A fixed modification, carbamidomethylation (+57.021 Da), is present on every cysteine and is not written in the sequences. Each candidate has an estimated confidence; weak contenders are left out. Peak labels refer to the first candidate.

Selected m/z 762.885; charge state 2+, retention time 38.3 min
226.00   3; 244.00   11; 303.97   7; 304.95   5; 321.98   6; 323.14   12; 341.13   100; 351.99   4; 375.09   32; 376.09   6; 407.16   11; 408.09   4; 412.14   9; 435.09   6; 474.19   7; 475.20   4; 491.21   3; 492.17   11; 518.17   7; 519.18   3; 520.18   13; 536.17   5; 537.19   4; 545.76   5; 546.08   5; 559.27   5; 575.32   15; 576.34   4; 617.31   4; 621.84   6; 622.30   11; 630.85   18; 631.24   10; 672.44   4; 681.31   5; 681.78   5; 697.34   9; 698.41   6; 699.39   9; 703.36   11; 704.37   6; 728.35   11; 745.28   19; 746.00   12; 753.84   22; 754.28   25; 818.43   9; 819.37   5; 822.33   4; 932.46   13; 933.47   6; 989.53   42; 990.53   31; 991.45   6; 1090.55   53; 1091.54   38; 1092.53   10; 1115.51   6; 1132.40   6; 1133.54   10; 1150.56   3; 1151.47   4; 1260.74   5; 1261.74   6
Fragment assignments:
375.09: y3 +TVR
474.19: y4 +V
575.32: y5 +T
703.36: y6 +Q
818.43: y7 +D
932.46: y8 +N
989.53: y9 +G
1090.55: y10 +T
545.76: y10++
1260.74: y12 +GL
630.85: y12++
681.31: y13++ +T
321.98: b3 +YTG
435.09: b4 +L
536.17: b5 +T
822.33: b8 +GND
1150.56: b11 +QTV
518.17: b5-H2O
1133.54: b11-NH3
407.16: a4
753.84: precursor-H2O++
376.09: y3 13C
576.34: y5 13C
704.37: y6 13C
819.37: y7 13C
990.53: y9 13C
1091.54: y10 13C
Peptide matches:
1) YTGLTGNDQTVTVR	0.99
Modifications: none; Elemental formula: C64H105N19O24; Explained intensity: 50%; Bonds covered: 11 of 13; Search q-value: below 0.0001; Precursor neutral mass: 1523.755 Da; Order not fixed by the main ion series: T12-R14

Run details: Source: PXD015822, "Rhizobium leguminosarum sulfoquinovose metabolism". organism=Rhizobium cf. leguminosarum. Conditions of this sample: material: whole cell lysate; treatment: sulfoquinovose. The proteins underwent trypsin digestion. Spectra from LTQ Orbitrap Elite, fragmentation method CID. Low-resolution MS/MS; allow 0.5 m/z on fragment masses.